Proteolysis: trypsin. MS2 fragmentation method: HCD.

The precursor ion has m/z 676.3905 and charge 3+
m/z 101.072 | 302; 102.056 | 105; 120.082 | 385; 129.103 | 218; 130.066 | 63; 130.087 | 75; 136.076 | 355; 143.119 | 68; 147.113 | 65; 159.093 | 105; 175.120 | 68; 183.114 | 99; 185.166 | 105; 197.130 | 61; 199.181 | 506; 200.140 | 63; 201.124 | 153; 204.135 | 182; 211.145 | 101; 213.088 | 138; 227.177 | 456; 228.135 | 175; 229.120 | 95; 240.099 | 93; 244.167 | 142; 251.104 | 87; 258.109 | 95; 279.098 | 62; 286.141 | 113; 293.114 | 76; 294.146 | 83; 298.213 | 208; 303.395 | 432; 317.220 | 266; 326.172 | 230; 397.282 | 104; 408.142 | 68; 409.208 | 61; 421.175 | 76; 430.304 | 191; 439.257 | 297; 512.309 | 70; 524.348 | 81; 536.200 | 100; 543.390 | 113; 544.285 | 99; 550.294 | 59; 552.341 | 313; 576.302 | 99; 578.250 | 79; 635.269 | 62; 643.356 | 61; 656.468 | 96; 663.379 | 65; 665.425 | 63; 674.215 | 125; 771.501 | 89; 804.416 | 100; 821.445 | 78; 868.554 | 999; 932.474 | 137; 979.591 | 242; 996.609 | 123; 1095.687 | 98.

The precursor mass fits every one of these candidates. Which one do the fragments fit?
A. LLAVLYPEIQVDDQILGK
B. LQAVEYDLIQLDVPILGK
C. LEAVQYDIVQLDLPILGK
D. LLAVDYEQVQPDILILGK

Choice D (LLAVDYEQVQPDILILGK). The b and y ions that match come to 7 for A, 6 for B, 8 for C and 16 for D.

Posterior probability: 99%
Peak identities:
m/z 147.113: y1
m/z 204.135: y2
m/z 317.220: y3
m/z 430.304: y4
m/z 543.390: y5
m/z 656.468: y6
m/z 771.501: y7
m/z 868.554: y8
m/z 996.609: y9
m/z 1095.687: y10
m/z 227.177: b2
m/z 298.213: b3
m/z 397.282: b4
m/z 512.309: b5
m/z 804.416: b7
m/z 932.474: b8
m/z 129.103: y1-18
m/z 130.087: y1-17
m/z 979.591: y9-17
m/z 199.181: a2
m/z 200.140: internal-QV-28
m/z 201.124: internal-DI-28
m/z 213.088: internal-PD
m/z 228.135: internal-QV
m/z 229.120: internal-DI
m/z 240.099: internal-EQ-18
m/z 251.104: internal-DY-28
m/z 258.109: internal-EQ
m/z 279.098: internal-DY
m/z 286.141: internal-AVD
m/z 293.114: internal-YE
m/z 326.172: internal-PDI
m/z 408.142: internal-DYE
m/z 421.175: internal-YEQ
m/z 439.257: internal-PDIL
m/z 536.200: internal-DYEQ
m/z 552.341: internal-PDILI
m/z 665.425: internal-PDILIL
m/z 101.072: imm. Q
m/z 102.056: imm. E
m/z 136.076: imm. Y